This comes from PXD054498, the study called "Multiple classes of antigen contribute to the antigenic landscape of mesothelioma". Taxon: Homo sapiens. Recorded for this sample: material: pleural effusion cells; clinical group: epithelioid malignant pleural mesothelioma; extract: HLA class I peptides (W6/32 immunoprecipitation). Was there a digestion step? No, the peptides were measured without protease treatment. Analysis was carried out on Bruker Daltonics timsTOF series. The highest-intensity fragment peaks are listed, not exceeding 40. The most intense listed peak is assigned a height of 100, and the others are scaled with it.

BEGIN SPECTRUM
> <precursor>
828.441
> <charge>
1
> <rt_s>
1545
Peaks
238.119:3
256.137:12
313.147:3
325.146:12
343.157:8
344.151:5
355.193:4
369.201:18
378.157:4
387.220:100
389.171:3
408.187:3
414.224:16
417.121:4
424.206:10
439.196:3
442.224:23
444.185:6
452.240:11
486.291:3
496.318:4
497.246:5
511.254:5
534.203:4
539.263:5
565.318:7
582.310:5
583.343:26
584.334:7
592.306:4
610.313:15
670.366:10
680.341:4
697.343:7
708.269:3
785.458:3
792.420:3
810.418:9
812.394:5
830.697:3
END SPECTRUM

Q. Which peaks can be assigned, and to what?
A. 387.220 y4 | 486.291 y5 | 583.343 y6 | 670.366 y7 | 343.157 b4 | 442.224 b5 | 610.313 b7 | 697.343 b8 | 565.318 y6-H2O | 325.146 b4-H2O | 592.306 b7-H2O | 414.224 a5 | 582.310 a7 | 810.418 precursor-H2O | 355.193 int. ASPV | 452.240 int. PVPAS

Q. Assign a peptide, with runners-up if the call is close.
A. SASPVPASL [99%]

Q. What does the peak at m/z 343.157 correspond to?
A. m/z 343.157 is due to b4, that is, the first 4 residues (SASP), charge 1+.

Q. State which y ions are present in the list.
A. y4, y5, y6 and y7.

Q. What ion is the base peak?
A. The m/z 387.220 peak is y4, meaning the last 4 residues (PASL), charge 1+.